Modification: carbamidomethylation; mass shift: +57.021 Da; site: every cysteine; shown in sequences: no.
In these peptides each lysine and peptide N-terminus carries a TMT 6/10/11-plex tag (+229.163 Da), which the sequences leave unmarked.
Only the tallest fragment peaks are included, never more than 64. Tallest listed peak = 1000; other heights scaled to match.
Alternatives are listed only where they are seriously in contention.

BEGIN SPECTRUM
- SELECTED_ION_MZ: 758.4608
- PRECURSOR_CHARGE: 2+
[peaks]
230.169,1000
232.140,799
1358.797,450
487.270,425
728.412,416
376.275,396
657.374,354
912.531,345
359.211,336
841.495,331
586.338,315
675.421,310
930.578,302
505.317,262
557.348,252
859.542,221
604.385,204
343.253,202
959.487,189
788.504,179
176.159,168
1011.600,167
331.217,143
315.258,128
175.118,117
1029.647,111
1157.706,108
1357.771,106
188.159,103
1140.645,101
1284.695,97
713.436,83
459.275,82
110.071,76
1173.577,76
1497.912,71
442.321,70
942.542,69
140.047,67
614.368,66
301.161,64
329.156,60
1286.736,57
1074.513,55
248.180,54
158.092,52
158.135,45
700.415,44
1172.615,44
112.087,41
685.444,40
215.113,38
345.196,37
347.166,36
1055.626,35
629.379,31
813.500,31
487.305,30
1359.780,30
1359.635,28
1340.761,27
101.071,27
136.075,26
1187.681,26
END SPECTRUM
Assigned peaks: {"y1": 376.275, "y2": 505.317, "y3": 604.385, "y4": 675.421, "y5": 788.504, "y6": 859.542, "y7": 930.578, "y8": 1029.647, "y9": 1157.706, "b1": 359.211, "b2": 487.270, "b3": 586.338, "b4": 657.374, "b5": 728.412, "b6": 841.495, "b7": 912.531, "b8": 1011.600, "b9": 1140.645, "y2-H2O": 487.305, "a1": 331.217, "a2": 459.275, "a4": 629.379, "a5": 700.415, "a6": 813.500, "Imm-Q": 101.071, "cleaved tag": 230.169}
Sequence: EQVAALAVEK
Confidence in the match: 99%
Mass error: -0.2 ppm | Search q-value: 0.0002 | Organism: Nematostella vectensis | Residues whose order the peaks leave open: none

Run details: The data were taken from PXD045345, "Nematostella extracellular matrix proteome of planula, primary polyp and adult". Sample: Nematostella vectensis. Conditions of this sample: material: decellularized mesoglea (extracellular matrix). Protein digestion was performed with trypsin. Instrument = Q Exactive.